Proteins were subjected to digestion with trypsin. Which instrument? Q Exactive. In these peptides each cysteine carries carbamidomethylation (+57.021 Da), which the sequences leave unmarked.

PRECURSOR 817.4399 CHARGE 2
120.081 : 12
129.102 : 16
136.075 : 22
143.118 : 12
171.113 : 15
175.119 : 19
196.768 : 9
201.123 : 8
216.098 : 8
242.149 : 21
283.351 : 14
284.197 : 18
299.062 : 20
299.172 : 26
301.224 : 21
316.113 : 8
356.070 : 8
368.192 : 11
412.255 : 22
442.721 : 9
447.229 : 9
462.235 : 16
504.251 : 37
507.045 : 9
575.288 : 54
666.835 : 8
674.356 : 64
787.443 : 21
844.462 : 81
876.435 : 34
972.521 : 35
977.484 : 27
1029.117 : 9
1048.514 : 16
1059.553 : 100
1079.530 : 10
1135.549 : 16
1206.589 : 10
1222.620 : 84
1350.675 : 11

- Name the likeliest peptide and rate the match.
    LGLQYSQGIVAGSNAR (99%)

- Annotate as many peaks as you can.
  1059.553 y11; 1222.620 y12; 844.462 y9; 674.356 y7; 575.288 y6; 504.251 y5; 972.521 y10; 299.172 internal GLQ; 412.255 b4; 136.075 imm. Y; 242.149 internal LQ; 787.443 y8; 175.119 y1; 284.197 b3; 462.235 internal GLQY; 171.113 b2; 143.118 a2; 1350.675 y13; 447.229 y4; 666.835 y13-H2O^2; 216.098 internal SQ

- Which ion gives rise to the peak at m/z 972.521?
  m/z 972.521 is labelled y10, which refers to the last 10 residues (QGIVAGSNAR), charge 1+.